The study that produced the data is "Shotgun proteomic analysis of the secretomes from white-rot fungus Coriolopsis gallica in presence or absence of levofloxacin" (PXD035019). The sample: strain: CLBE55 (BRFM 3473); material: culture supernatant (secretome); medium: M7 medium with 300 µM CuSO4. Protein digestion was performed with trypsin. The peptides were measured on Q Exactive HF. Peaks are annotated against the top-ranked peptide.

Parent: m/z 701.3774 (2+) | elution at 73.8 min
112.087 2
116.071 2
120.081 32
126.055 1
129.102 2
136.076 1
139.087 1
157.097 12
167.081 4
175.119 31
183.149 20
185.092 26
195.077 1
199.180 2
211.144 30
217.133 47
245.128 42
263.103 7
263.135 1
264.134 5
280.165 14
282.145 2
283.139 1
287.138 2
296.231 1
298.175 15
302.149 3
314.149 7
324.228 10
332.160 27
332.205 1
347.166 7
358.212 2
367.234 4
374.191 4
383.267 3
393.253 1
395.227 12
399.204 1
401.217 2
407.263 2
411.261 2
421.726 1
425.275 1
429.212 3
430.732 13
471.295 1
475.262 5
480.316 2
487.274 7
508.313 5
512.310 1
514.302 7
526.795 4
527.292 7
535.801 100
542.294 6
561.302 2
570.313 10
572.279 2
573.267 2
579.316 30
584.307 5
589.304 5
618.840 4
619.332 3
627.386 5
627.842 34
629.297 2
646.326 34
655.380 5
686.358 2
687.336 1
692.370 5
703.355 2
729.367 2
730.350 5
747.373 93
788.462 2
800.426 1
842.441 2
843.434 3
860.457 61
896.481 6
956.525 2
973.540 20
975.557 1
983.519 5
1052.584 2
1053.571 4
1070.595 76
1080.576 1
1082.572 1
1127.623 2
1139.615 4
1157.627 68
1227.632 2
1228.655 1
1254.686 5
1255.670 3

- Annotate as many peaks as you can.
  * 112.087 = imm. R-NH3
* 120.081 = imm. F
* 157.097 = internal PS-CO
* 167.081 = internal PS-H2O
* 175.119 = y1
* 183.149 = internal PL-CO
* 185.092 = internal PS
* 211.144 = internal PL
* 217.133 = a2
* 245.128 = b2
* 264.134 = internal PSP-H2O
* 280.165 = internal SPL-H2O
* 282.145 = internal PSP
* 298.175 = internal SPL
* 314.149 = b3-H2O
* 324.228 = internal PLI
* 332.160 = b3
* 347.166 = y3
* 374.191 = y7²⁺
* 395.227 = internal PSPL
* 401.217 = a4
* 411.261 = internal SPLI
* 421.726 = y8-H2O²⁺
* 425.275 = internal PLIT
* 429.212 = b4
* 430.732 = y8²⁺
* 475.262 = y4
* 487.274 = y9²⁺
* 508.313 = internal PSPLI
* 514.302 = a5
* 526.795 = y10-H2O²⁺
* 527.292 = y10-NH3²⁺
* 535.801 = y10²⁺
* 542.294 = b5
* 570.313 = y11-H2O²⁺
* 572.279 = y5-NH3
* 579.316 = y11²⁺
* 589.304 = y5
* 618.840 = y12-H2O²⁺
* 619.332 = y12-NH3²⁺
* 627.386 = a6
* 627.842 = y12²⁺
* 629.297 = y6-NH3
* 646.326 = y6
* 655.380 = b6
* 692.370 = precursor-H2O²⁺
* 729.367 = y7-H2O
* 730.350 = y7-NH3
* 747.373 = y7
* 842.441 = y8-H2O
* 843.434 = y8-NH3
* 860.457 = y8
* 973.540 = y9
* 1052.584 = y10-H2O
* 1053.571 = y10-NH3
* 1070.595 = y10
* 1139.615 = y11-H2O
* 1157.627 = y11
* 1227.632 = b12
* 1228.655 = b12+i
* 1254.686 = y12
* 1255.670 = y12+i

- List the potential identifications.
  - FPSPLITGNKGDR: 99%

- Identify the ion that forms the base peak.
  The signal at m/z 535.801 corresponds to y10²⁺, namely the last 10 residues (PLITGNKGDR), charge 2+.

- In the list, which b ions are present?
  b2, b3, b4, b5, b6 and b12.

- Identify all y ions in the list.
  y1, y3, y4, y5, y6, y7, y8, y9, y10, y11 and y12.